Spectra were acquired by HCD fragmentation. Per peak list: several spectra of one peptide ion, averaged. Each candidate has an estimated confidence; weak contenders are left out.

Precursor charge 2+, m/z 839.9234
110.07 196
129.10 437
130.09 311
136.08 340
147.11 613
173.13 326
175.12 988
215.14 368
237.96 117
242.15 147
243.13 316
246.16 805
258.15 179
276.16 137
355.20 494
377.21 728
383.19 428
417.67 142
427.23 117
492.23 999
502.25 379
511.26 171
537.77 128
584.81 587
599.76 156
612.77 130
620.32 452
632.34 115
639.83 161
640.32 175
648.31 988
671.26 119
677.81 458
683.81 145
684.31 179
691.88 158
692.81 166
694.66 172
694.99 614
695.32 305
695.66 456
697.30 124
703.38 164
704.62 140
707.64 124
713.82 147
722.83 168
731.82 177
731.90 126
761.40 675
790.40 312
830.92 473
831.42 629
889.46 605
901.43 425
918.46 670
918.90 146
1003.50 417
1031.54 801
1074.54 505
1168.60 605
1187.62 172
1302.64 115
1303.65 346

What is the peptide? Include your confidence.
{"Q[-17.0265]ASIQHIQNAIDTEK": "99%"}

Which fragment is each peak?
492.23 -> y4; 648.31 -> b6; 1031.54 -> y9; 377.21 -> y3; 761.40 -> b7; 918.46 -> y8; 831.42 -> precursor-17^2; 147.11 -> y1; 889.46 -> b8; 1168.60 -> y10; 584.81 -> y10^2; 1074.54 -> b10; 355.20 -> a4; 830.92 -> precursor-18^2; 620.32 -> a6; 129.10 -> y1-18; 383.19 -> b4; 901.43 -> y8-17; 1003.50 -> b9; 502.25 -> b9^2; 790.40 -> y7; 130.09 -> y1-17; 110.07 -> imm. H; 258.15 -> y2-18; 640.32 -> y11-17^2; 1187.62 -> b11; 511.26 -> b5; 639.83 -> y11-18^2; 242.15 -> int(IQ); 276.16 -> y2; 537.77 -> b10^2; 427.23 -> int(IQNA); 1302.64 -> b12

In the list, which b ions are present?
b4, b5, b6, b7, b8, b9, b10, b11 and b12.

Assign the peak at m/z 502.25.
That peak, m/z 502.25, is b9^2: the first 9 residues (QASIQHIQN), charge 2+.

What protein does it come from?
ATP synthase peripheral stalk subunit b, mitochondrial (ATP5PB, P24539), residues 140 to 154.